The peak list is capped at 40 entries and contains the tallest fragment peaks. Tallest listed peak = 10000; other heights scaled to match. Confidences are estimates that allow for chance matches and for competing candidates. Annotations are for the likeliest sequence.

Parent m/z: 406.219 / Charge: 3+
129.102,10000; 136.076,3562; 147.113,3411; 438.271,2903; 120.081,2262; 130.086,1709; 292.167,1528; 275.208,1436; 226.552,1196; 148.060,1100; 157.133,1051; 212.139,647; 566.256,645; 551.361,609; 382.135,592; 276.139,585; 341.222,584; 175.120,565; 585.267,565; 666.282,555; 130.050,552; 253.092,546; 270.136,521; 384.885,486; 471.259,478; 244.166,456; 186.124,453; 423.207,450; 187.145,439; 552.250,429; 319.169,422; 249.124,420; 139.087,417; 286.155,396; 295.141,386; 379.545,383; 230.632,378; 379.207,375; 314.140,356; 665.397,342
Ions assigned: y1 +K = 147.11, y2 +K = 275.21, y3 +Y = 438.27, y4 +I = 551.36, y5 +N = 665.40, y7++ +FE = 471.26, b2 +M(+15.99)K = 276.14, b3 +F = 423.21, b4 +E = 552.25, b5 +N = 666.28, y1-H2O = 129.10, y1-NH3 = 130.09, b2-CH4SO = 212.14, precursor-CH4SO+++ = 384.89, int YK = 292.17, Imm-F = 120.08, Imm-Y = 136.08
ID: M(+15.99)KFENIYKK
Confidence: almost certain, 99%
Protein match: Na+/melibiose symporter-like transporter (Ferpe_0582, H9UB20); Position in protein: 207-215; Measured neutral mass: 1215.635 Da; Order not shown by the fragments: M1-K2

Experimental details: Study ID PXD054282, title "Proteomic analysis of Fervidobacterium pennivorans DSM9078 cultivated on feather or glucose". This sample is of Fervidobacterium pennivorans DSM 9078 origin. Conditions of this sample: strain: DSM 9078; genome: CP003260. The sample was digested using trypsin. Acquired on Orbitrap Exploris 480.